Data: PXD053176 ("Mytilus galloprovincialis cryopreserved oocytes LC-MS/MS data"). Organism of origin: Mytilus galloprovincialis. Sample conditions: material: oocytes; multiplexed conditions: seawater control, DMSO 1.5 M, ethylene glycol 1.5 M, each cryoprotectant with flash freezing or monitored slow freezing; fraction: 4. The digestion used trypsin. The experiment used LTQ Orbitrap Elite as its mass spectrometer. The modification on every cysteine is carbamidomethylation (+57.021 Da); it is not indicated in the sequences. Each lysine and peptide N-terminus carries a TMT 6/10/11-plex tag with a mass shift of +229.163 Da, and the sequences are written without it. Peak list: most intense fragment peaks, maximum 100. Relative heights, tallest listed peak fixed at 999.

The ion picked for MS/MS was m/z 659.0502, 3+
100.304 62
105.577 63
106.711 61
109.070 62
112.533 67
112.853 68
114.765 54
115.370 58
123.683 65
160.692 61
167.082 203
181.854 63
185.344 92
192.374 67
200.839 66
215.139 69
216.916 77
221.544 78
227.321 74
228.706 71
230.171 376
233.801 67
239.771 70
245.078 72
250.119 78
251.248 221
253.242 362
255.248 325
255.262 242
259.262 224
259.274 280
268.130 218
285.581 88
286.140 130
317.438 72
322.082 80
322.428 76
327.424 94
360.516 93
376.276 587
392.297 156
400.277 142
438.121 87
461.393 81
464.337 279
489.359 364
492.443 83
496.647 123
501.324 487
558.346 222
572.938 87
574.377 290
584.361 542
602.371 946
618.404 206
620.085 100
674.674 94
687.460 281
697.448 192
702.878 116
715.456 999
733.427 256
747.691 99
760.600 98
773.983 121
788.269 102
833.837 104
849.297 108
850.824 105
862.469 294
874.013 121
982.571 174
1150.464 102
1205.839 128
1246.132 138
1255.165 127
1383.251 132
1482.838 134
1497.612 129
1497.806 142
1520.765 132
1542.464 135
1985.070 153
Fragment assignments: 376.276 -> y1 +K, 489.359 -> y2 +L, 618.404 -> y3 +E, 733.427 -> y4 +D, 862.469 -> y5 +E, 400.277 -> b2 +GL, 501.324 -> b3 +T, 602.371 -> b4 +T, 715.456 -> b5 +I, 584.361 -> b4-H2O, 697.448 -> b5-H2O, 982.571 -> b8-H2O, 574.377 -> a4, 687.460 -> a5, 268.130 -> internal PST-H2O, 286.140 -> internal PST, 230.171 -> intact tag
Rank 1: GLTTIPSTIEDELK - 99%
Formula: C82[13C]8H153N17[15N]2O29
Theoretical neutral mass: 1974.1291 Da
Error: -0.2 ppm
Matched intensity: 46%
Bond coverage: 9 of 13
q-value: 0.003
Organism: Mytilus galloprovincialis